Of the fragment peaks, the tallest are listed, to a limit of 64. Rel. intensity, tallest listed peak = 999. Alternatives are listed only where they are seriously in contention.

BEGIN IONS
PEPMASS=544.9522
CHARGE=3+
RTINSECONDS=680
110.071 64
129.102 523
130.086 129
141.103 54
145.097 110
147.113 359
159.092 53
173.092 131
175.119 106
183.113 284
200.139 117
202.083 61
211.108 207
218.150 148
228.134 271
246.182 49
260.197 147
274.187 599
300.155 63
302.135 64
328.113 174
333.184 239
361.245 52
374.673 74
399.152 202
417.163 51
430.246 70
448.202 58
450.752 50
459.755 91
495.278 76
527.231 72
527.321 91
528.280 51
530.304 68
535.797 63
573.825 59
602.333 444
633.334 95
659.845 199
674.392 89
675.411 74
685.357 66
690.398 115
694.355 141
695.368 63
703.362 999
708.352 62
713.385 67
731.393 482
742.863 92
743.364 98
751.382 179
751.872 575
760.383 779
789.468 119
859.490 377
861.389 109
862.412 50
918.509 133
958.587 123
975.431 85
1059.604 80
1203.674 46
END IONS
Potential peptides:
  LNSDGSTVKGEPSTLK: firm, 99%
Calculated mass: 1631.8366 Da
Mass error: -1.1 ppm
Matched intensity: 60%
Bonds covered: 11 of 15
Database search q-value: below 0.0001
Protein match: Verru_Chthon cassette protein A (Amuc_0172, B2ULX2)
Taxon: Akkermansia muciniphila
Observed mass: 1631.835 Da
Matched peaks:
- 129.102: y1-H2O
- 130.086: y1-NH3
- 147.113: y1
- 200.139: a2
- 202.083: internal NS
- 211.108: b2-NH3
- 228.134: b2
- 260.197: y2
- 361.245: y3
- 430.246: y8++
- 527.321: y5-H2O
- 530.304: y10++
- 573.825: y11++
- 602.333: y12++
- 659.845: y13++
- 694.355: y14-H2O++
- 703.362: y14++
- 713.385: y7-H2O
- 731.393: y7
- 751.382: y15-H2O++
- 751.872: y15-NH3++
- 760.383: y15++
- 859.490: y8
- 1059.604: y10

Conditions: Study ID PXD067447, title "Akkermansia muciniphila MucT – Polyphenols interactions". The sample comes from Akkermansia muciniphila ATCC BAA-835. Sample conditions: strain: MucT (ATCC BAA-835); material: cells; medium: basal medium; treatment: vehicle control; time: 12 h. Protein digestion was performed with trypsin. Mass spectrometer: Orbitrap Exploris 480. Fragmentation method: HCD.